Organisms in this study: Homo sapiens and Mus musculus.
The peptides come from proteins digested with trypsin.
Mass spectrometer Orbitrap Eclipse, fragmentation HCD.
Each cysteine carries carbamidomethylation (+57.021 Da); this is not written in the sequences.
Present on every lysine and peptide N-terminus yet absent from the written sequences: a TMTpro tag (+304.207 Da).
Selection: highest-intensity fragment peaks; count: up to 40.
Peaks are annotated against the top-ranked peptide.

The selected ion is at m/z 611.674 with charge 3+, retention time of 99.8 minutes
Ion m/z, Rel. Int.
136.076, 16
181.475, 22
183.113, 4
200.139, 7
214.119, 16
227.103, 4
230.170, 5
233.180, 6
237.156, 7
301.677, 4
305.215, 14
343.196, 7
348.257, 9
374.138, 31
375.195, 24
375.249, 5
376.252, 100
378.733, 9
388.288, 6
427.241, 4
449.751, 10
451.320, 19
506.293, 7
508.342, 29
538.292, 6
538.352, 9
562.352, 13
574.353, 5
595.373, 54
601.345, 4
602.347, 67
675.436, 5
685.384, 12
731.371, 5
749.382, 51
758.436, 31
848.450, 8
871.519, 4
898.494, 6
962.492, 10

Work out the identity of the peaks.
y1 at 451.320; y2 at 508.342; y3 at 595.373; y4 at 758.436; y5 at 871.519; b1 at 376.252; b3 at 602.347; b4 at 749.382; b5 at 848.450; b6 at 962.492; b4-CH4SO at 685.384; b4-H2O at 731.371; b6-CH4SO at 898.494; a1 at 348.257; a3 at 574.353; internal VN at 214.119; internal PE at 227.103; internal PEM[Oxidation] at 374.138; imm Y at 136.076; intact tag at 305.215

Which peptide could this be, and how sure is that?
1) APEM[Oxidation]VNLYSGK	firm, 99%

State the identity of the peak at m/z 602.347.
Assignment for m/z 602.347: b3, i.e. the first 3 residues (APE), charge 1+.

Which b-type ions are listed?
b1, b3, b4, b5 and b6.